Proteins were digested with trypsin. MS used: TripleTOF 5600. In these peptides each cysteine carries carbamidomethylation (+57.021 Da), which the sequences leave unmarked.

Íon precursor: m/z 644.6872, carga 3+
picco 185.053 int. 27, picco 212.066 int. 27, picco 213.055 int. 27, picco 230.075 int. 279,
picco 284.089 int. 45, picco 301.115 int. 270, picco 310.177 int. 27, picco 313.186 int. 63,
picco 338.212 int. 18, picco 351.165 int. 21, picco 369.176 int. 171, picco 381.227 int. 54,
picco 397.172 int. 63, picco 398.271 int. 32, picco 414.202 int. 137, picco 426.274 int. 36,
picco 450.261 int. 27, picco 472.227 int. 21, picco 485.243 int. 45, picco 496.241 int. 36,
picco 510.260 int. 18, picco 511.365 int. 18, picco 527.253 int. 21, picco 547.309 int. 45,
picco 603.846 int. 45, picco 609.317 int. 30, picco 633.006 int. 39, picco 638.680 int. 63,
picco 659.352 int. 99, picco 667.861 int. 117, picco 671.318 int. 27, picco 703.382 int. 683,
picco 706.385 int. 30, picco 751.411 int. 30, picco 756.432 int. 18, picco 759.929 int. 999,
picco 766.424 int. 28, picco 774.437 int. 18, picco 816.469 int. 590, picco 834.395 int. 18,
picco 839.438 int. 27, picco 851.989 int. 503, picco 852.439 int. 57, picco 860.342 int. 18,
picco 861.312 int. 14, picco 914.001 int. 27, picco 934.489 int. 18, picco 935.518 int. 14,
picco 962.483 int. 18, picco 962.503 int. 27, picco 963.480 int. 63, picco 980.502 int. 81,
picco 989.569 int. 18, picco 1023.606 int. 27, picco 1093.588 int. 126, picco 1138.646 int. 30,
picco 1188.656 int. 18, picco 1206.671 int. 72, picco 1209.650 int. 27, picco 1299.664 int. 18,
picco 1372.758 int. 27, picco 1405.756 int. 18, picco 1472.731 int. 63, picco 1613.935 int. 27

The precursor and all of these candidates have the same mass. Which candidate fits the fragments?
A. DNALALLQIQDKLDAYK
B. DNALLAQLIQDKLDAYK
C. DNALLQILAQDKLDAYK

B, namely DNALLAQLIQDKLDAYK.

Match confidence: firm, 99%
What each peak is: y13++ 759.929, y12++ 703.382, y14++ 816.469, y15++ 851.989, b2+ 230.075, b3+ 301.115, b4+ 414.202, y9+ 1093.588, y11++ 667.861, y11-NH3++ 659.352, y8+ 980.502, y10+ 1206.671, precursor-H2O+++ 638.680, int LAQ 313.186, b4-NH3+ 397.172, y8-NH3+ 963.480, y7+ 852.439, b3-NH3+ 284.089, y10++ 603.846, y4+ 496.241, int LLAQ 426.274, y5+ 609.317, y13-NH3++ 751.411, b2-H2O+ 212.066, y2+ 310.177, y8-H2O+ 962.503, y14-H2O+ 1613.935, b5-NH3+ 510.260, y10-H2O+ 1188.656, y12+ 1405.756, b9-NH3+ 935.518